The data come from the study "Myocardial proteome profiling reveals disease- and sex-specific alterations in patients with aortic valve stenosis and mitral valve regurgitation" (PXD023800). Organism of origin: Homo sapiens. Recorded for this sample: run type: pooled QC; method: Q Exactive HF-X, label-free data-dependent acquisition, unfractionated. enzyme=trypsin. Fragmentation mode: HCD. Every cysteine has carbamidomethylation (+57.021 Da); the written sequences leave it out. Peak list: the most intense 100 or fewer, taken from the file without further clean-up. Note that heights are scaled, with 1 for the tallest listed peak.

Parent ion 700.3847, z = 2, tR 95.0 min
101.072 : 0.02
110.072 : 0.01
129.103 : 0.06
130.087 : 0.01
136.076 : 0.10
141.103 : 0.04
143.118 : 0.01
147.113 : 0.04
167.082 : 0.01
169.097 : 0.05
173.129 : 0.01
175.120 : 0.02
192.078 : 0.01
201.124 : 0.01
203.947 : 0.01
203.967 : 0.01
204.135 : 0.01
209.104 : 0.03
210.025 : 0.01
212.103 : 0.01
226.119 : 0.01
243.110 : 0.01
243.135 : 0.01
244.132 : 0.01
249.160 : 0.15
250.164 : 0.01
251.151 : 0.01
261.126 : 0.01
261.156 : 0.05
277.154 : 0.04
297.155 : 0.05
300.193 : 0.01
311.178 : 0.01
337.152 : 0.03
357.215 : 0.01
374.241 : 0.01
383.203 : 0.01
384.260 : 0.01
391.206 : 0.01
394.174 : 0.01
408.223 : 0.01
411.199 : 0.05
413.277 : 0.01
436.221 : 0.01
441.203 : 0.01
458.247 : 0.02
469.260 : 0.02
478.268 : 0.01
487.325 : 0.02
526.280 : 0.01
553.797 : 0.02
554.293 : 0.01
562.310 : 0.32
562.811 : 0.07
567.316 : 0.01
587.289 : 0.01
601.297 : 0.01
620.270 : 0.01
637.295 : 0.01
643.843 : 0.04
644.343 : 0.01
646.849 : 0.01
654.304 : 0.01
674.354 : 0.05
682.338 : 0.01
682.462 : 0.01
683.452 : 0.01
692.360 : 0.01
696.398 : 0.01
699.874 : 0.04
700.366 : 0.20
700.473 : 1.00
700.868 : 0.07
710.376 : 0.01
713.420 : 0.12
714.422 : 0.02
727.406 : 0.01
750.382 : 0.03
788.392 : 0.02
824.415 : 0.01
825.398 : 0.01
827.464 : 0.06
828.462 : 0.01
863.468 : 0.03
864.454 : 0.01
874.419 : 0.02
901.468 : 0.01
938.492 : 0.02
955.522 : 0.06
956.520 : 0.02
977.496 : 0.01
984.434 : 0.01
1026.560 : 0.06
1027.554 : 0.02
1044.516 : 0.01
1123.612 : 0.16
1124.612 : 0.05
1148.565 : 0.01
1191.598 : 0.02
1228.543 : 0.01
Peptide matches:
- IYPAQNPELLNK [firm]
Elemental formula: C64H102N16O19
Calculated mass: 1398.7507 Da
Error: +2.9 ppm
Explained intensity: 48%
Cleavages seen: 10 of 11
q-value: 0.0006
Protein match: NAD(P) transhydrogenase, mitochondrial (NNT, Q13423)
Position in protein: 155-166
Cleavage: one end was not made by the enzyme
Peak labels: [(147.11, "y1"), (261.16, "y2"), (374.24, "y3"), (487.33, "y4"), (713.42, "y6"), (357.22, "y6^2+"), (827.46, "y7"), (955.52, "y8"), (478.27, "y8^2+"), (1026.56, "y9"), (1123.61, "y10"), (562.31, "y10^2+"), (643.84, "y11^2+"), (277.15, "b2"), (129.10, "y1-H2O"), (130.09, "y1-NH3"), (244.13, "y2-NH3"), (696.40, "y6-NH3"), (938.49, "y8-NH3"), (469.26, "y8-H2O^2+"), (553.80, "y10-NH3^2+"), (249.16, "a2"), (141.10, "PA-CO internal"), (169.10, "PA internal"), (212.10, "NP internal"), (243.11, "QN internal"), (243.14, "EL internal"), (261.13, "YP internal"), (297.16, "PAQ internal"), (411.20, "PAQN internal"), (567.32, "PELLN internal"), (637.30, "PAQNPE internal"), (101.07, "Q immonium"), (136.08, "Y immonium"), (250.16, "a2 isotope"), (562.81, "y10^2+ isotope"), (644.34, "y11^2+ isotope"), (714.42, "y6 isotope"), (828.46, "y7 isotope"), (956.52, "y8 isotope"), (1124.61, "y10 isotope")]